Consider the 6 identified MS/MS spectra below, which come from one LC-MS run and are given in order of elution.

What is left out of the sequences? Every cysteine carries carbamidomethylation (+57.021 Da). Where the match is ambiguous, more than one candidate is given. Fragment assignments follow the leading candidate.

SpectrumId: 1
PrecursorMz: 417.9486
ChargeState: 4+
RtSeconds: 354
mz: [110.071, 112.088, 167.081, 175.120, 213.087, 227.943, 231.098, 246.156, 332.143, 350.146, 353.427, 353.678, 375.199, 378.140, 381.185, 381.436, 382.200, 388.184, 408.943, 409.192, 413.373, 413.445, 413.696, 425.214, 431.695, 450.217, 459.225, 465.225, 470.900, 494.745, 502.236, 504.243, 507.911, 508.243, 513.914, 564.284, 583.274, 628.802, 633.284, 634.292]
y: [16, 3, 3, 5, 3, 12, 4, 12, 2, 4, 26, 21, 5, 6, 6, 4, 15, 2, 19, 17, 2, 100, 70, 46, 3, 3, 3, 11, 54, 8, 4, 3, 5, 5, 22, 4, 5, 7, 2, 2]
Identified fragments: {"immonium H": 110.071, "immonium R-NH3": 112.088, "y1": 175.120, "a2": 231.098, "y2": 246.156, "b5-H2O 2+": 332.143, "y11 4+": 353.427, "y11 4+ M+1": 353.678, "y3": 375.199, "b3-H2O": 378.140, "y9 3+": 382.200, "prec-H2O 4+": 413.445, "prec-NH3 4+": 413.696, "y10 3+": 425.214, "b7-H2O 2+": 431.695, "y7-H2O 2+": 450.217, "y7 2+": 459.225, "y11 3+": 470.900, "y8 2+": 494.745, "y4": 504.243, "y12 3+": 513.914, "y9-NH3 2+": 564.284, "b9 2+": 583.274, "y10-NH3 2+": 628.802, "y5": 633.284}
Possible peptides: {"EEHERAQREEEAR": 0.99}
Mods: none; Formula: C65H105N25O27; Calculated monoisotopic mass: 1667.7612 Da; Precursor error: +2.5 ppm; Explained intensity: 82%; Observed mass: 1667.765 Da

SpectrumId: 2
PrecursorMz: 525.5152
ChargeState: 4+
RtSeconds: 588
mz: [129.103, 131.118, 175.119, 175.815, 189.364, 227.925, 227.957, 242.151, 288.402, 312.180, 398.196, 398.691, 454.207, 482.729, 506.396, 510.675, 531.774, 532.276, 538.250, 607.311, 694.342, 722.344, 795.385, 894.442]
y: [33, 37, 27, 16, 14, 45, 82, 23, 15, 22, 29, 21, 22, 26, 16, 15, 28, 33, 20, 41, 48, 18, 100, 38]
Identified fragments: {"y1": 175.119, "b2": 242.151, "y2": 312.180, "y7 2+": 398.196, "y10 2+": 531.774, "y10 2+ M+1": 532.276, "y5": 607.311, "y6": 694.342, "y7": 795.385, "y8": 894.442}
Possible peptides: {"IQASEKHQDPAVTSSAHHR": 0.90}
Mods: none; Formula: C87H139N31O30; Calculated monoisotopic mass: 2098.0304 Da; Precursor error: +0.6 ppm; Explained intensity: 51%; Observed mass: 2098.032 Da

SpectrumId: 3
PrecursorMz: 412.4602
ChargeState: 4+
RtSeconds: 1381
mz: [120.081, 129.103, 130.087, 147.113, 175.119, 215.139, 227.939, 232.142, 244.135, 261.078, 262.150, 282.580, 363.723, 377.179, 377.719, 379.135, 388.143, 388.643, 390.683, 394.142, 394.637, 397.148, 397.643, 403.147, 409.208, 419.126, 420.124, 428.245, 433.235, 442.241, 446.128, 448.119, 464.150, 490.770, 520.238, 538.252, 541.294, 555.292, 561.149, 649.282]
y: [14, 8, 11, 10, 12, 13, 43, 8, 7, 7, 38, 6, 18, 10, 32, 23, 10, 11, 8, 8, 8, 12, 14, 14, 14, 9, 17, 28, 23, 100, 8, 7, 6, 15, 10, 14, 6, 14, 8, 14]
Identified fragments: {"immonium F": 120.081, "y1-H2O": 129.103, "y1-NH3": 130.087, "y1": 147.113, "b7 2+": 377.719, "y3": 409.208, "b8-H2O 2+": 433.235, "b4": 442.241, "b9 2+": 490.770, "y4-H2O": 520.238, "y4": 538.252, "b10 2+": 555.292, "y5-H2O": 649.282}
Possible peptides: {"LRDGRGVEPEEFDK": 0.90}
Mods: none; Formula: C70H111N21O25; Calculated monoisotopic mass: 1645.8060 Da; Precursor error: +3.5 ppm; Explained intensity: 44%; Observed mass: 1645.812 Da

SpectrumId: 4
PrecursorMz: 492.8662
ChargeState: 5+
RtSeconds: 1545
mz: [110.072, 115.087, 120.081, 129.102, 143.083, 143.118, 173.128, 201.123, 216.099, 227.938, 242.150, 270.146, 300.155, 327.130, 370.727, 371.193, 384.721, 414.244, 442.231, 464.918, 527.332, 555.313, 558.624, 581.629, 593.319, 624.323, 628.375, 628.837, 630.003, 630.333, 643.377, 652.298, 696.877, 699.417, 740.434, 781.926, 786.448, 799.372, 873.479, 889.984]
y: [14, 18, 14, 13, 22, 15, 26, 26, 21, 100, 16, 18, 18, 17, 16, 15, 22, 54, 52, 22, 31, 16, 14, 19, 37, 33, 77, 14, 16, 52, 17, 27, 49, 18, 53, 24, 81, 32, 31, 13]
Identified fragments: {"immonium H": 110.072, "a2": 115.087, "y1-H2O": 129.102, "b2": 143.083, "b3": 242.150, "internal-AVE": 300.155, "y6 2+": 370.727, "b4": 371.193, "b5": 442.231, "y12 3+": 464.918, "b6": 555.313, "y16 3+": 593.319, "b13-NH3 2+": 630.333, "y5": 643.377, "y12 2+": 696.877, "y6": 740.434, "y14 2+": 781.926}
Possible peptides: {"AAVEALQSQAVHATSQQPPRKDK": 0.90}
Mods: none; Formula: C104H174N34O35; Calculated monoisotopic mass: 2459.2881 Da; Precursor error: +2.7 ppm; Explained intensity: 39%; Observed mass: 2459.295 Da
Likely interfering peptide: LSSATIAAPR (2+, m/z 493.79): b2 201.123, y5 527.332, y6 628.375, y7 699.417, y8 786.448, y9 873.479

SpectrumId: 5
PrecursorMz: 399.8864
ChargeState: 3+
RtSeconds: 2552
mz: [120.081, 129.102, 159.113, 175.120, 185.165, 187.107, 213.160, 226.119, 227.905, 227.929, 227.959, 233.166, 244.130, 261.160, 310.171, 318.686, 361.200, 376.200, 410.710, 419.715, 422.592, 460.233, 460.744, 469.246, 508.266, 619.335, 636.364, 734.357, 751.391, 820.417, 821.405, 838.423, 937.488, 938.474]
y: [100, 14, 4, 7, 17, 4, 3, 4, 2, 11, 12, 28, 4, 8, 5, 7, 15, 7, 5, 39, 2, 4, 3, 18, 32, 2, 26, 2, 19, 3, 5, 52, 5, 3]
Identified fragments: {"immonium F": 120.081, "internal-VS-CO": 159.113, "y1": 175.120, "internal-LV-CO": 185.165, "internal-VS": 187.107, "internal-LV": 213.160, "a2": 233.166, "internal-DK": 244.130, "b2": 261.160, "y4-NH3 2+": 310.171, "y4 2+": 318.686, "y2": 361.200, "y5 2+": 376.200, "y6 2+": 419.715, "y7 2+": 469.246, "y3": 508.266, "y4-NH3": 619.335, "y4": 636.364, "y5-NH3": 734.357, "y5": 751.391, "y6-NH3": 821.405, "y6": 838.423, "y7": 937.488}
Possible peptides: {"FLVSDKFWR": 0.99}
Mods: none; Formula: C59H84N14O13; Calculated monoisotopic mass: 1196.6342 Da; Precursor error: +2.6 ppm; Explained intensity: 87%; Observed mass: 1196.637 Da

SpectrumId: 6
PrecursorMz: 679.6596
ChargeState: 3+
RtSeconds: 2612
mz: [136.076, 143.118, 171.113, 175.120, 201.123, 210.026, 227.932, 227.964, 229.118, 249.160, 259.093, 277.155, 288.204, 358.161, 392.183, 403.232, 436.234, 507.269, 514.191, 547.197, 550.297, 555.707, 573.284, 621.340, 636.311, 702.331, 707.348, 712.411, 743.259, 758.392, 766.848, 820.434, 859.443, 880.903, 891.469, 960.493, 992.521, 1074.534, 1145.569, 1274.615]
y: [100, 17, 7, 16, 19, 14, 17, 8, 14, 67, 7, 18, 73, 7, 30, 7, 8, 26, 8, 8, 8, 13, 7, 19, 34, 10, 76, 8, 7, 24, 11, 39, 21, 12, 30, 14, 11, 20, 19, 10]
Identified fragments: {"immonium Y": 136.076, "y1": 175.120, "internal-LD-CO": 201.123, "internal-LD": 229.118, "a2": 249.160, "internal-EE": 259.093, "b2": 277.155, "y2": 288.204, "internal-DLE": 358.161, "b3": 392.183, "y3": 403.232, "y4": 550.297, "y10 2+": 573.284, "y5": 621.340, "y12 2+": 702.331, "y6": 758.392, "y13 2+": 766.848, "y7": 859.443, "y15 2+": 880.903, "y8": 960.493, "y9": 1074.534, "y10": 1145.569, "y11": 1274.615}
Possible peptides: {"YLDLEEEANTTHAFDLR": 0.99}
Mods: none; Formula: C89H133N23O32; Calculated monoisotopic mass: 2035.9487 Da; Precursor error: +4.1 ppm; Explained intensity: 62%; Observed mass: 2035.957 Da

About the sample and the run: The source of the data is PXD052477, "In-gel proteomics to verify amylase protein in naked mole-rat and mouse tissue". Organisms in this study: Mus musculus and Heterocephalus glaber. Tissue homogenized in RIPA, SDS-PAGE, gel bands (22-65 kDa) excised, reduced, alkylated, trypsin digested, StageTip cleanup; nanoLC C18 on Orbitrap Exploris 480 with FAIMS (-40/-60 V), DDA top 12. Digestion was done with trypsin. Fragmentation was carried out by HCD, with Orbitrap Exploris 480 as the instrument.